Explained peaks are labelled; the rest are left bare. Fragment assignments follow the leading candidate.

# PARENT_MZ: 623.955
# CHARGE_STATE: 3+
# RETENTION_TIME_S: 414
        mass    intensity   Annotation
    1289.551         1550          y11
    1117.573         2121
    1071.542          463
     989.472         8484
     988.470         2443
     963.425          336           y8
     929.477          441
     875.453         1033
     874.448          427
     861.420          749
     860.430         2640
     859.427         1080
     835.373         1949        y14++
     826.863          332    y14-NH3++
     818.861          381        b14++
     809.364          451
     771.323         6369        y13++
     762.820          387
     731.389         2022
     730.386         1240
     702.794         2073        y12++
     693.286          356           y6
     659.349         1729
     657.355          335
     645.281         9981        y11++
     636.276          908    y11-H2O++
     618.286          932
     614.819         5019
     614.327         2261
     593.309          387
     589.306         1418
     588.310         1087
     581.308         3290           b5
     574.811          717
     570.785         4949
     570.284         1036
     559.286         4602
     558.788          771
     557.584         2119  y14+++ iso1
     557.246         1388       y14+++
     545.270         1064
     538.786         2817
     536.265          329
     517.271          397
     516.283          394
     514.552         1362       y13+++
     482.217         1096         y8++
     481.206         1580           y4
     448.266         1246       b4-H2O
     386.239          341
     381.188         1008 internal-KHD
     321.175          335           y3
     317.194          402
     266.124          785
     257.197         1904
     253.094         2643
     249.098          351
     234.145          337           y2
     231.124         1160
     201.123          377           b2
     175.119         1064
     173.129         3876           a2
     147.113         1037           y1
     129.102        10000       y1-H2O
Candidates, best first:
- SIKHDPNDRNPDC(cam)SSK, secure, 99%
Modifications: carbamidomethylation on C13 | Chemical formula: C74H120N26O29S | Monoisotopic mass: 1868.8435 Da | Bond coverage: 10 of 15 | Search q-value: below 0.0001 | Observed mass: 1868.843 Da
Likely interfering peptide: KKEEAAAAEAAR (2+, m/z 622.83): y1 175.119, b2 257.197, y3 317.194, b3 386.239, y5 517.271, y6 588.310, b6 657.355, y7 659.349, y8 730.386, y9 859.427, y10 988.470

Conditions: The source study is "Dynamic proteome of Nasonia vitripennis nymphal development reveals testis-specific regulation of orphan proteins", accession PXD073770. The sample was sourced from Nasonia vitripennis. Protein digestion was performed with trypsin. Analysis was carried out on Q Exactive HF.